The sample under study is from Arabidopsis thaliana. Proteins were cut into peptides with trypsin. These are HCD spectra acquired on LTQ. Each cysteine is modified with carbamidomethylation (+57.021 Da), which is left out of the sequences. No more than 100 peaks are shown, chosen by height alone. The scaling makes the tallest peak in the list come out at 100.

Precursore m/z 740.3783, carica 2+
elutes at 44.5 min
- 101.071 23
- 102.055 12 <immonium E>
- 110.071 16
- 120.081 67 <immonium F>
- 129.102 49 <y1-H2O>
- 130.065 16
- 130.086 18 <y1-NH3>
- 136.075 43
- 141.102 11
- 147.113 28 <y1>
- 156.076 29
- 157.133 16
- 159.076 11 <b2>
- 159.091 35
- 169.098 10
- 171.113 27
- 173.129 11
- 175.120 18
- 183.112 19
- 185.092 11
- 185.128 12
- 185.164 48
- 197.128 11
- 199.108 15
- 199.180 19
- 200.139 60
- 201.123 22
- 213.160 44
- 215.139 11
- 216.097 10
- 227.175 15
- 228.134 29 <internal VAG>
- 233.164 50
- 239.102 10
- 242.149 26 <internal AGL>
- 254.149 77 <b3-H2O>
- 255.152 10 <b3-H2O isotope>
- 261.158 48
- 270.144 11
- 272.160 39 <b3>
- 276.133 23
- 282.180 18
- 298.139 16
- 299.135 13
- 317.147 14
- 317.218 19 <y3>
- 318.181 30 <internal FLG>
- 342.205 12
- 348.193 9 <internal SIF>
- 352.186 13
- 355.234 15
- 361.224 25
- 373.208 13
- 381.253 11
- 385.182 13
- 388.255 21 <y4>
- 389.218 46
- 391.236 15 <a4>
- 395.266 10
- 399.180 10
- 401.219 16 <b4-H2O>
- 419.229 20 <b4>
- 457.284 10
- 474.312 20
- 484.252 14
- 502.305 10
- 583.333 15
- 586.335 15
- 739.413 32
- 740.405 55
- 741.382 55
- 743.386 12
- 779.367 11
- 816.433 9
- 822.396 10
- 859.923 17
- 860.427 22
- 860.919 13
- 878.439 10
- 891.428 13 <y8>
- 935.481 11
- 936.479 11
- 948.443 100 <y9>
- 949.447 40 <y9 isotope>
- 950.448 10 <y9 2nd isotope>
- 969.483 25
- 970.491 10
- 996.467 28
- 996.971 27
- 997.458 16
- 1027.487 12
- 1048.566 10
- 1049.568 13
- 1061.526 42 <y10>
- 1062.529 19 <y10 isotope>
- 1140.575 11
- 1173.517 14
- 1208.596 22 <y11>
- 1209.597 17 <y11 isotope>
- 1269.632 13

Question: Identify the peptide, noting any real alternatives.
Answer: ASIFLGCDEVAGLK [99%]

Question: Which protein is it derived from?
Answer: Phototropic-responsive NPH3 family protein NPY5 (NPY5, Q0WL52), residues 304 to 317 (other genes whose proteins hold it: 2).

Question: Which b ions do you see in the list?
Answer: b2, b3 and b4.

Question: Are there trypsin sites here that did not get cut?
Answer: No missed sites.